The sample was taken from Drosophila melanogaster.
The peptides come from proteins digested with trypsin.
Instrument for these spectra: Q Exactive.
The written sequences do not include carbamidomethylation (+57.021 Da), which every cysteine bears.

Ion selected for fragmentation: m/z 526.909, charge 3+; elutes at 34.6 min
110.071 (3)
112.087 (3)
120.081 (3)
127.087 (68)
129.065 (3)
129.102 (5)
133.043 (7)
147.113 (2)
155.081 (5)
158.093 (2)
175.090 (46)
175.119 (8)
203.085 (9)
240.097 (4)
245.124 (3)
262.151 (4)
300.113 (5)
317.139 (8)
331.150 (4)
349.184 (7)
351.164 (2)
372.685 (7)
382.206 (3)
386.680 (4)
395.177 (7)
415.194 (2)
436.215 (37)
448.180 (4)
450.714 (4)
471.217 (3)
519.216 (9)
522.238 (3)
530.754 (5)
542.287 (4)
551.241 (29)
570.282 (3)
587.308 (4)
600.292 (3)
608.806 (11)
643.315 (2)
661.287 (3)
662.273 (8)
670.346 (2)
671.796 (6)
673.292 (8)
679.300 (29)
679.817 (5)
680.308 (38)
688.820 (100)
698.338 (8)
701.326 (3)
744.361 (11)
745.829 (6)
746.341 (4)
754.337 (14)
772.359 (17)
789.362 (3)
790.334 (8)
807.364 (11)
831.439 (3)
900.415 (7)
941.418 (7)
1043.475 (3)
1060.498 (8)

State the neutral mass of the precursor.
Computed: 1577.705 Da. Method: (m/z − 1.00728) × 3.

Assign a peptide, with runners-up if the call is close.
- AMCRPGVQQDSSSR, probability 99%

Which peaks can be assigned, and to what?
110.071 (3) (n/a)
112.087 (3) (R-NH3 immonium)
120.081 (3) (n/a)
127.087 (68) (internal PG-CO)
129.065 (3) (n/a)
129.102 (5) (n/a)
133.043 (7) (C(cam) immonium)
147.113 (2) (n/a)
155.081 (5) (internal PG)
158.093 (2) (y1-NH3)
175.090 (46) (a2)
175.119 (8) (y1)
203.085 (9) (b2)
240.097 (4) (n/a)
245.124 (3) (y2-NH3)
262.151 (4) (y2)
300.113 (5) (n/a)
317.139 (8) (internal CR)
331.150 (4) (y6-H2O++)
349.184 (7) (y3)
351.164 (2) (n/a)
372.685 (7) (n/a)
382.206 (3) (internal PGVQ)
386.680 (4) (b7++)
395.177 (7) (y7-H2O++)
415.194 (2) (n/a)
436.215 (37) (y4)
448.180 (4) (internal MCR)
450.714 (4) (b8++)
471.217 (3) (internal VQQD)
519.216 (9) (b4)
522.238 (3) (y10-NH3++)
530.754 (5) (y10++)
542.287 (4) (n/a)
551.241 (29) (y5)
570.282 (3) (n/a)
587.308 (4) (n/a)
600.292 (3) (y11-NH3++)
608.806 (11) (y11++)
643.315 (2) (n/a)
661.287 (3) (y6-H2O)
662.273 (8) (y6-NH3)
670.346 (2) (n/a)
671.796 (6) (n/a)
673.292 (8) (b6)
679.300 (29) (y6)
679.817 (5) (y12-H2O++)
680.308 (38) (y12-NH3++)
688.820 (100) (y12++)
698.338 (8) (n/a)
701.326 (3) (n/a)
744.361 (11) (a7)
745.829 (6) (y13-NH3++)
746.341 (4) (n/a)
754.337 (14) (y13++)
772.359 (17) (b7)
789.362 (3) (n/a)
790.334 (8) (y7-NH3)
807.364 (11) (y7)
831.439 (3) (n/a)
900.415 (7) (b8)
941.418 (7) (n/a)
1043.475 (3) (y10-NH3)
1060.498 (8) (y10)

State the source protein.
Jabba, isoform C (Jabba, B7YZK5), residues 170 to 183 (shared; other genes: 1).

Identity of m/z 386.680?
m/z 386.680 represents b7++, namely the first 7 residues (AMCRPGV), charge 2+.